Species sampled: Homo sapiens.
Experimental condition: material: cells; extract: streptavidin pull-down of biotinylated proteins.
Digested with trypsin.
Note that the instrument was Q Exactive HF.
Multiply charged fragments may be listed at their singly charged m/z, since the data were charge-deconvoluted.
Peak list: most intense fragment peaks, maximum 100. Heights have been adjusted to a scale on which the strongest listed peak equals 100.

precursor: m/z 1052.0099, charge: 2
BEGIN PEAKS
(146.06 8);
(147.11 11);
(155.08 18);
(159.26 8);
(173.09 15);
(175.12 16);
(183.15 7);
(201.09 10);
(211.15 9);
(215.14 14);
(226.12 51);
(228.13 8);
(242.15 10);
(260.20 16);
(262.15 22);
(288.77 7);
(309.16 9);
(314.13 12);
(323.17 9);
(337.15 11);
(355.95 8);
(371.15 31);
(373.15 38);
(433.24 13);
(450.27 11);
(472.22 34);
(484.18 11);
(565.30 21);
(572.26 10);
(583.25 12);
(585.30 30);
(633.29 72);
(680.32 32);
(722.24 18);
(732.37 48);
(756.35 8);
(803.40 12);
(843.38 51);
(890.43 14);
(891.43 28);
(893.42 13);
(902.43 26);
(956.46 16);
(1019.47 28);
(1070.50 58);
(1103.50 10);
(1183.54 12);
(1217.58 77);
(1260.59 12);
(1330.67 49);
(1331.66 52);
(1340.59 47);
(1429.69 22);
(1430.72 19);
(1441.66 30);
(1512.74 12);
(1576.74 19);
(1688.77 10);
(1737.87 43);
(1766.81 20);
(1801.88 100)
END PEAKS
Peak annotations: 147.11 [y1] | 260.20 [y2] | 450.27 [y3] | 565.30 [y4] | 680.32 [y5] | 843.38 [y6] | 956.46 [y7] | 1070.50 [y8] | 1217.58 [y9] | 1330.67 [y10] | 1576.74 [y12] | 1801.88 [y14] | 173.09 [b2] | 433.24 [y3-NH3] | 1737.87 [y14-CH4SO] | 155.08 [b2-H2O] | 373.15 [internal-PQM(+15.99)] | 472.22 [internal-PQM(+15.99)V] | 732.37 [internal-PQM(+15.99)VLF]
Match: ATEPQM(+15.99)VLFNLYDDW(+3.99)LK, probable, 90%
Modifications: oxidation on M6 and oxidation to kynurenine on W15
Formula: C96H143N21O30S
Calculated mass: 2102.0030 Da
Error: +1.0 ppm
Bond coverage: 13 of 16
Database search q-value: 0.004
Source protein: Pre-mRNA-processing-splicing factor 8 (PRPF8, Q6P2Q9)
Position in protein: 1909-1925
Species: Homo sapiens
Order not shown by the fragments: A1-T2, P4-Q5, M6-V7